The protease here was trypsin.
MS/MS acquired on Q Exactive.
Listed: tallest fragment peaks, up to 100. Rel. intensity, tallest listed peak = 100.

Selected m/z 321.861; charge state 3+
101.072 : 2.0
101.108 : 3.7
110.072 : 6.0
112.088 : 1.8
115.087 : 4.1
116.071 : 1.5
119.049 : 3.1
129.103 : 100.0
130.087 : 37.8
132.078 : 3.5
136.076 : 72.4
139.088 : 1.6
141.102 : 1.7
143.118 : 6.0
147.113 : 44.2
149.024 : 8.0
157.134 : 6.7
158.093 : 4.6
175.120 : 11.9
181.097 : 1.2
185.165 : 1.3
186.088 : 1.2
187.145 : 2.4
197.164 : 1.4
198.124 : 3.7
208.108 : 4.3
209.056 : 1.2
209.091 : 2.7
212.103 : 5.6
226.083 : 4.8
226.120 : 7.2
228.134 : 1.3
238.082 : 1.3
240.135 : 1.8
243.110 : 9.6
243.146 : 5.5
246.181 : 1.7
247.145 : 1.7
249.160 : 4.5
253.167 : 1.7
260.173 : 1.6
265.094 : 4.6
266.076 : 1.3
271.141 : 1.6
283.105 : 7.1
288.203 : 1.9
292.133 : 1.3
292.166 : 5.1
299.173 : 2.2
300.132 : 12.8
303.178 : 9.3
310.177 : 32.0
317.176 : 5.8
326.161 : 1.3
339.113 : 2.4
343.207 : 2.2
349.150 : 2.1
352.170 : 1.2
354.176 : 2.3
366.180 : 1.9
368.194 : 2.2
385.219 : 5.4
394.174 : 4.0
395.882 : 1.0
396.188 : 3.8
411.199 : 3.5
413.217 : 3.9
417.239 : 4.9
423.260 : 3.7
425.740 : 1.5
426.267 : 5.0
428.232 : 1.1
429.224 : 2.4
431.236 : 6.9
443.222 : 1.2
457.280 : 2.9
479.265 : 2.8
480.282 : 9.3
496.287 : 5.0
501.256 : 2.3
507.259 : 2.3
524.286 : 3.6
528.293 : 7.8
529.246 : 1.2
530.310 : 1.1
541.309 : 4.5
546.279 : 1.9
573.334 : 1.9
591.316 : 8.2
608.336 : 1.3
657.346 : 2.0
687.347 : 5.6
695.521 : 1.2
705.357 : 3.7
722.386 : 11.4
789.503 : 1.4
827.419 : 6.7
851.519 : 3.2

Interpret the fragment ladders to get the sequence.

For the precursor at m/z 321.861 in charge state 3+, the neutral mass is 962.561 Da.

y series, read from the C-terminus, beginning at water plus a proton (19.018):
y1 147.113: +128.095 = K
y2 310.177: +163.064 = Y
y3 423.260: +113.083 = L/I
y4 480.282: +57.022 = G
y5 608.336: +128.054 = Q
y6 722.386: +114.050 = N
What remains between the final y ion and the whole peptide (MH+)? 241.18 = tentatively K + L/I, order unknown

Together the steps give [gap 241.18]NQGLYK, with each open stretch written as its mass. L stands for leucine or isoleucine, which have the same mass.

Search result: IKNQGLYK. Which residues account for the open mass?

- IK: calculated 241.179, observed 241.18
Its calculated mass is 962.555 Da, and the precursor gives 962.561.

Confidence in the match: 0.99
Matched peaks: Imm-Q = 101.072; Imm-K = 101.108; y1-H2O = 129.103; y1-NH3 = 130.087; Imm-Y = 136.076; y1 = 147.113; y2-H2O = 292.166; internal QGL = 299.173; internal NQG = 300.132; y2 = 310.177; internal NQGL = 413.217; y3 = 423.260; y7 2+ = 425.740; y4 = 480.282; b5-NH3 = 524.286; b5 = 541.309; y5-NH3 = 591.316; y5 = 608.336; y6-NH3 = 705.357; y6 = 722.386